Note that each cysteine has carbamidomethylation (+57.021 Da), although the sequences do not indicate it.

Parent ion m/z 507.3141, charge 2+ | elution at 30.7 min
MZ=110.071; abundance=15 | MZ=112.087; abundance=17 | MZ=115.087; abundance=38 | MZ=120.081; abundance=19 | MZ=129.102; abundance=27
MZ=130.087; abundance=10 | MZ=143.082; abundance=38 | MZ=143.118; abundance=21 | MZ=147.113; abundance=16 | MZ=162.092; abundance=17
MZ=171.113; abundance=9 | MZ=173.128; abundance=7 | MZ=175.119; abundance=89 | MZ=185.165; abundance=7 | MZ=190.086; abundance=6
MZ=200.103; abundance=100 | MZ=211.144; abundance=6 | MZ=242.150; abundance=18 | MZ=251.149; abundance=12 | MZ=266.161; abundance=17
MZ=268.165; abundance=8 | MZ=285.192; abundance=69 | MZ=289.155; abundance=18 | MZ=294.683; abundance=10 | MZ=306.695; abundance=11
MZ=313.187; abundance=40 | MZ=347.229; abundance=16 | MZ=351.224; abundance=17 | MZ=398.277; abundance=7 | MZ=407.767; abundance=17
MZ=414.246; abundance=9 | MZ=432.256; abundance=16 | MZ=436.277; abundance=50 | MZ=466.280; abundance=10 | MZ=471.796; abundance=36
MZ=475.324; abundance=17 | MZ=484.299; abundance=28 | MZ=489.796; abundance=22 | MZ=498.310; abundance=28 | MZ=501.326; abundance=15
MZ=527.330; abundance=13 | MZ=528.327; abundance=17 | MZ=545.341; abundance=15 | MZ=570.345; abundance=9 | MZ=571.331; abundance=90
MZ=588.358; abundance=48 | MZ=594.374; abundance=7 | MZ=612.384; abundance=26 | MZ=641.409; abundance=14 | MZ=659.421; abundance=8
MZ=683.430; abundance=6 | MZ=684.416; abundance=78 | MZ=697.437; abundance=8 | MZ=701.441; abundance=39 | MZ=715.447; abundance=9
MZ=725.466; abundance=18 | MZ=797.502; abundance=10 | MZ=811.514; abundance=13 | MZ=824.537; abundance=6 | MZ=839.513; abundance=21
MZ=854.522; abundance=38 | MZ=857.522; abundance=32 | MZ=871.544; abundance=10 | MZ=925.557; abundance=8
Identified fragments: 175.119 [y1], 501.326 [y4], 588.358 [y5], 294.683 [y5^2+], 701.441 [y6], 351.224 [y6^2+], 407.767 [y7^2+], 871.544 [y8], 436.277 [y8^2+], 471.796 [y9^2+], 143.082 [b2], 200.103 [b3], 313.187 [b4], 839.513 [b9], 484.299 [y4-NH3], 570.345 [y5-H2O], 571.331 [y5-NH3], 683.430 [y6-H2O], 684.416 [y6-NH3], 797.502 [y7-NH3], 854.522 [y8-NH3], 925.557 [y9-NH3], 115.087 [a2], 285.192 [a4], 811.514 [a9], 498.310 [precursor-H2O^2+], 143.118 [internal GL-CO], 171.113 [internal GL], 242.150 [internal AGL], 414.246 [internal SGLR], 112.087 [R-NH3 immonium]
Candidate: AAGLLSGLRR
Reliability: 99%
Precursor error: -0.5 ppm
Cleavages seen: 7 of 9
Precursor neutral mass: 1012.614 Da
Order not shown by the fragments: G7-R9

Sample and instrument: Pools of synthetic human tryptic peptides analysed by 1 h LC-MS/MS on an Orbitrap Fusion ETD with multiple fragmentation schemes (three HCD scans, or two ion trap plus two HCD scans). The sample: run type: standard. Precursors were fragmented using HCD. Material: synthetic peptides.